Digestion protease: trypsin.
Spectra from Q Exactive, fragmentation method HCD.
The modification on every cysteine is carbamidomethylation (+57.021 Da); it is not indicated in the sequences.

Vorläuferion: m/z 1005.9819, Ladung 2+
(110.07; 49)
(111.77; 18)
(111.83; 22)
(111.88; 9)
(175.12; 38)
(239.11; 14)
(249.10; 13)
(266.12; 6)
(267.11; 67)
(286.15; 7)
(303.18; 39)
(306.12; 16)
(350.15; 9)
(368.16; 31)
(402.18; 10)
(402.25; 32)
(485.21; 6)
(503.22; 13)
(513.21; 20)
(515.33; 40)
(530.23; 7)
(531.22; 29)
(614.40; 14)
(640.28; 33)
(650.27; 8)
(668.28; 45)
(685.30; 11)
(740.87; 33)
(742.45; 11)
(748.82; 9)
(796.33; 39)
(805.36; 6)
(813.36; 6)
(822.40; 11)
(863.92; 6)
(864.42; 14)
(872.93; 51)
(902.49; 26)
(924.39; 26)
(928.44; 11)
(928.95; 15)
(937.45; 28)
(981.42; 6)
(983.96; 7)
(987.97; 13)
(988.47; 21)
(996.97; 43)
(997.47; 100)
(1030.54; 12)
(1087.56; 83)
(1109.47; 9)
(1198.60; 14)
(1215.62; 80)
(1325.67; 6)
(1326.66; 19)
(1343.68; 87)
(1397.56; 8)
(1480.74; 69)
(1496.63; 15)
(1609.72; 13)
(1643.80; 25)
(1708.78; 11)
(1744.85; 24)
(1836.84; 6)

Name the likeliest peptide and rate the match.
HETYHQQGQCQVLVQR
Certainty: 99%

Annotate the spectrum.
y1 (175.12), y2 (303.18), y3 (402.25), y4 (515.33), y5 (614.40), y6 (742.45), y7 (902.49), y8 (1030.54), y9 (1087.56), y10 (1215.62), y11 (1343.68), y12 (1480.74), y12²⁺ (740.87), y13 (1643.80), y13²⁺ (822.40), y14 (1744.85), y14²⁺ (872.93), y15²⁺ (937.45), b2 (267.11), b3 (368.16), b4 (531.22), b5 (668.28), b6 (796.33), b7 (924.39), b8 (981.42), b9 (1109.47), b11 (1397.56), b12 (1496.63), b12²⁺ (748.82), b13 (1609.72), b13²⁺ (805.36), b14 (1708.78), b15 (1836.84), y2-NH3 (286.15), y10-NH3 (1198.60), y11-NH3 (1326.66), y14-H2O²⁺ (863.92), y14-NH3²⁺ (864.42), y15-H2O²⁺ (928.44), y15-NH3²⁺ (928.95), b2-H2O (249.10), b3-H2O (350.15), b4-H2O (513.21), b5-H2O (650.27), a2 (239.11), a4 (503.22), a5 (640.28), precursor-H2O²⁺ (996.97), precursor-NH3²⁺ (997.47), internal HQ (266.12), internal TYH (402.18), internal TYHQ (530.23), imm H (110.07)

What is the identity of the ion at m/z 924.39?
The peak at m/z 924.39 comes from b7, that is, the first 7 residues (HETYHQQ), charge 1+.

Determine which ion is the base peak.
The signal at m/z 997.47 is annotated precursor-NH3²⁺: the whole peptide after loss of ammonia.

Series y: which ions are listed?
y1, y2, y3, y4, y5, y6, y7, y8, y9, y10, y11, y12, y13, y14 and y15.